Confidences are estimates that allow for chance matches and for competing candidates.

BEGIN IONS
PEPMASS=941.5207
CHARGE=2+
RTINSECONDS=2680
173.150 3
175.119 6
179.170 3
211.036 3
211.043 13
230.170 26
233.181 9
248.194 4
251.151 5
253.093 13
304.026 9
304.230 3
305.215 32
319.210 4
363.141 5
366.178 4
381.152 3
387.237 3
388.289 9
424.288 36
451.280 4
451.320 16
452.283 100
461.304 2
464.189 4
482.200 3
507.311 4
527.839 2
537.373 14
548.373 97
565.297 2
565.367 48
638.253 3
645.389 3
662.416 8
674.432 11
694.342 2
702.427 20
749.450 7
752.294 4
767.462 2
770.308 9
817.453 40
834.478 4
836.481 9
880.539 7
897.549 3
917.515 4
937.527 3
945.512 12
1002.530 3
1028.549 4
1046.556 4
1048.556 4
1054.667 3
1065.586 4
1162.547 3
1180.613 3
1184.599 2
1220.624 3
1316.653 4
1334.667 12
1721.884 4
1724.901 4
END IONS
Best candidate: [TMTpro]-FIHDQTSSNPK[TMTpro]
Confidence: 99%
Modified residues: a TMTpro tag on the N-terminus and a TMTpro tag on K11
Chemical formula: C71[13C]14H134N18[15N]4O25
Calculated mass: 1881.0242 Da
Share of listed intensity explained: 76%
Bonds covered: 10 of 10
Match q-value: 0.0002
From protein: Tricarboxylate transport protein, mitochondrial (Slc25a1, P32089)
Protein's organism: Rattus norvegicus
Fragment matches: b1 = 452.283, y2 = 548.373, b2 = 565.367, b4 = 817.453, a1 = 424.288, cleaved tag = 305.215, b3 = 702.427, y1 = 451.320, a2 = 537.373, HD internal = 253.093, b5 = 945.512, b9 = 1334.667, a3 = 674.432, y5 = 836.481, y3 = 662.416, y4 = 749.450, IH internal = 251.151, IHD internal = 366.178, b6 = 1046.556, a5 = 917.515, y7-NH3 = 1048.556, b9-H2O = 1316.653, y7 = 1065.586, b6-H2O = 1028.549, y3-NH3 = 645.389, y8 = 1180.613, HDQ internal = 381.152, HDQT internal = 482.200, y6 = 937.527, b8 = 1220.624

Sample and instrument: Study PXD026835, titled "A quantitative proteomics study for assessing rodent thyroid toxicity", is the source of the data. The sample originates from Rattus norvegicus. Conditions of this sample: strain: Wistar (RjHan:WI), male; material: liver; fraction: 1. enzyme=trypsin. Fragmentation by HCD; spectra measured on Q Exactive HF.